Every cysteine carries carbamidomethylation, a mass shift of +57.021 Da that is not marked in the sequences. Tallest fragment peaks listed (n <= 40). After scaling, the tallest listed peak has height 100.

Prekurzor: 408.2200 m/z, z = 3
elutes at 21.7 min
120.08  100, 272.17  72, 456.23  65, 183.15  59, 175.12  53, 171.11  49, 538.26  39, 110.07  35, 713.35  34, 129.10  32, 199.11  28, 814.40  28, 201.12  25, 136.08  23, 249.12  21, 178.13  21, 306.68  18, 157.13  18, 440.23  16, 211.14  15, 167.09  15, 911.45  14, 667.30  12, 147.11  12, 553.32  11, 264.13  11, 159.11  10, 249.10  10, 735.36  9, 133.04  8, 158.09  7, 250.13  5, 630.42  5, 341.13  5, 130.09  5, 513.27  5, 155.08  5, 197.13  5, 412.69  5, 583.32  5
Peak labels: 175.12 y(1), 440.23 y(3), 553.32 y(4), 713.35 y(5), 911.45 y(7), 456.23 y(7) 2+, 199.11 b(2), 158.09 y(1)-NH3, 171.11 a(2), 110.07 imm H, 133.04 imm C(cam)
Suggested sequence: TPLPTCLQHR, probability 90%
Share of listed intensity explained: 35%; Bonds covered: 6 of 9; From protein: Plexin domain-containing protein 1 (PLXDC1, Q8IUK5); Taxon: Homo sapiens; Neutral mass: 1221.638 Da

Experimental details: The analysed material came from Homo sapiens. Conditions of this sample: material: urine; clinical group: healthy; extract: protein fraction (ultrafiltration retentate, digested); fraction: fraction 6; method: LC-MS/MS, Q Exactive. The technique used to fragment the peptides was HCD.